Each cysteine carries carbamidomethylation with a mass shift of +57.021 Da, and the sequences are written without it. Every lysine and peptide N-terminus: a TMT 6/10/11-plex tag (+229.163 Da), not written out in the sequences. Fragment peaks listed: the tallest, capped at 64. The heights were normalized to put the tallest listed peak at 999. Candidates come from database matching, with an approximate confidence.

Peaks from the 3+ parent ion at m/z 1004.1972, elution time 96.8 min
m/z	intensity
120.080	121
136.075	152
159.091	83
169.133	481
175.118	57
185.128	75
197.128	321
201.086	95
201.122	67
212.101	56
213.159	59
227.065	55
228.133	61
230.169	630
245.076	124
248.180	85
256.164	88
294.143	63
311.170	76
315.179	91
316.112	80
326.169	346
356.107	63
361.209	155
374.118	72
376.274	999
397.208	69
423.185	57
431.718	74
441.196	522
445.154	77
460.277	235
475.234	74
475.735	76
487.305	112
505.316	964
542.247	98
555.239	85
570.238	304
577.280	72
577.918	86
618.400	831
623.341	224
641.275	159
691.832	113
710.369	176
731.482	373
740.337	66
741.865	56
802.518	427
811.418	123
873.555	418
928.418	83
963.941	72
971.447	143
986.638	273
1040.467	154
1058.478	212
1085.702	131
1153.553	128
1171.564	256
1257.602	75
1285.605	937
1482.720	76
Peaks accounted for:
y1: 376.274
y2: 505.316
y3: 618.400
y4: 731.482
y5: 802.518
y6: 873.555
y7: 986.638
y8: 1085.702
b1: 361.209
b2: 460.277
b3: 623.341
b4: 710.369
b5: 811.418
b6: 971.447
b7: 1058.478
b8: 1171.564
b9: 1285.605
y2-H2O: 487.305
b7-H2O: 1040.467
b8-H2O: 1153.553
a9: 1257.602
int(PV-CO): 169.133
int(IA): 185.128
int(PV): 197.128
int(EA): 201.086
int(SL): 201.122
int(NP): 212.101
int(VI): 213.159
int(ED-H2O): 227.065
int(LN): 228.133
int(ED): 245.076
int(IAA): 256.164
int(NPV): 311.170
int(DEA): 316.112
int(PVE): 326.169
int(EDE-H2O): 356.107
int(EDE): 374.118
int(PVED): 441.196
int(EDEA): 445.154
int(PVEDE): 570.238
int(PVEDEA): 641.275
Imm-Y: 136.075
whole tag: 230.169
Possible sequences: {"MVYSTCSLNPVEDEAVIAALLEK": "99%"}
PTMs: only the fixed ones
Elemental formula: C127[13C]8H222N28[15N]2O42S2
Monoisotopic mass: 3009.5808 Da
Mass error: -3.7 ppm
Matched intensity: 87%
Bonds covered: 17 of 22
From protein: RNA cytosine C(5)-methyltransferase NSUN2 (Nsun2, Q1HFZ0)
Residues: 316-338
Species: Mus musculus
Residues whose order the peaks leave open: P10-A15

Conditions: Biological source: Mus musculus. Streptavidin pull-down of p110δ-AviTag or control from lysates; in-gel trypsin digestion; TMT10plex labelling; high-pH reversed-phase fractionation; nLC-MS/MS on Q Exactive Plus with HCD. Recorded for this sample: material: CD4+ T cell blasts; extract: streptavidin affinity purification; mixed: p110δ-AviTag vs control pull-down, unstimulated vs TCR-stimulated. The protease used was trypsin. Instrument used: Q Exactive Plus. Fragmentation used: HCD.